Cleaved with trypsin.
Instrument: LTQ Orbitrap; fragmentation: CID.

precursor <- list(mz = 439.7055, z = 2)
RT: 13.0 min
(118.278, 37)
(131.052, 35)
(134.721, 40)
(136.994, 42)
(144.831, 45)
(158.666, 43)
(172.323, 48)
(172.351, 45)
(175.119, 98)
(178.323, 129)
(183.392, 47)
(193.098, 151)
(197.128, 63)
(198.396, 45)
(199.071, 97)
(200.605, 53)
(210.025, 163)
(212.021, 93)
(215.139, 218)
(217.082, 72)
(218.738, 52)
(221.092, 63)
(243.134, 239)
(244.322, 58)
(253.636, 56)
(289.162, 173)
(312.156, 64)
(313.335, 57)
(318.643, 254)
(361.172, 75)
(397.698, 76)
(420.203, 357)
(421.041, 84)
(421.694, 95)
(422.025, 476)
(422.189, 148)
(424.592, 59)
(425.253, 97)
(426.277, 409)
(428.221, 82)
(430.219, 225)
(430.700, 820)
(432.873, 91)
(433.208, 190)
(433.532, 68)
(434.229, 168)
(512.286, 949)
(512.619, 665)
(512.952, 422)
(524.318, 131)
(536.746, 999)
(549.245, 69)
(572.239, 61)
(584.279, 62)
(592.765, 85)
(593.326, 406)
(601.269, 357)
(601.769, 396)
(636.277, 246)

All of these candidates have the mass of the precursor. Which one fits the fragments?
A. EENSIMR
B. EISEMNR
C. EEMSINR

B, sequence EISEMNR.

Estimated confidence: 98%
Peak annotations: 175.119 -> y1, 215.139 -> a2, 243.134 -> b2, 289.162 -> y2, 312.156 -> b3-H2O, 318.643 -> y5^2, 420.203 -> y3, 430.700 -> precursor-H2O^2, 549.245 -> y4, 572.239 -> b5-H2O, 636.277 -> y5